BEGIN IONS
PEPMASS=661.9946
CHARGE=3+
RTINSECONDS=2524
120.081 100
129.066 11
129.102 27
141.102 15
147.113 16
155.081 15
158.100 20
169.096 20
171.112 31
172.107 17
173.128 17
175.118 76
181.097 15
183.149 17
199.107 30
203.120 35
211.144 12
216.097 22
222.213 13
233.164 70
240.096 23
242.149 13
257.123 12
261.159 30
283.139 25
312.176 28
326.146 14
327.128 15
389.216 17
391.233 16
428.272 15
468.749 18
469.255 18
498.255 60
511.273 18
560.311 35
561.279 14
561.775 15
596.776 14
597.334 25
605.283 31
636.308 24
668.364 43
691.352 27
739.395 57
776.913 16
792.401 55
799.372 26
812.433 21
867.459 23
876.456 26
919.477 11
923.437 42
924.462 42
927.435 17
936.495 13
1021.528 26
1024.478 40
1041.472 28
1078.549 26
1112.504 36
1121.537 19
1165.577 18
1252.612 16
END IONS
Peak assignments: 175.118 (y1 +R); 312.176 (y2 +H); 498.255 (y3 +W); 668.364 (y5 +AV); 739.395 (y6 +A); 867.459 (y7 +Q); 1021.528 (y9 +PG); 511.273 (y9++); 1078.549 (y10 +G); 1165.577 (y11 +S); 1252.612 (y12 +S); 261.159 (b2 +FL); 389.216 (b3 +Q); 233.164 (a2); 155.081 (internal GP); 171.112 (internal AV); 216.097 (internal QS); 242.149 (internal LQ); 257.123 (internal QQ); 283.139 (internal PGQ); 120.081 (Imm-F)
Likeliest peptide: FLQQSQSSGPGQAAVWHR, 99%
Mods: none; Formula: C87H130N28O26; Explained intensity: 43%; Backbone bonds with an ion: 12 of 17; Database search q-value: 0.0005; Protein: 26S proteasome non-ATPase regulatory subunit 13 (Psmd13, Q9WVJ2); Residues: 7-24; Protein's organism: Mus musculus; Observed mass: 1982.962 Da; Cleavage: one end was not made by the enzyme; Residues the ladder does not order: F1-L2, Q4-Q6, P10-G11, A14-V15

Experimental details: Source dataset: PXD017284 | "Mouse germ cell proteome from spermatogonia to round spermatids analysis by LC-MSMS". The sample is from Mus musculus. Conditions of this sample: material: male germ cells; fraction: fraction 5. The proteins had been digested by trypsin. MS instrument: Q Exactive HF | fragmentation: HCD.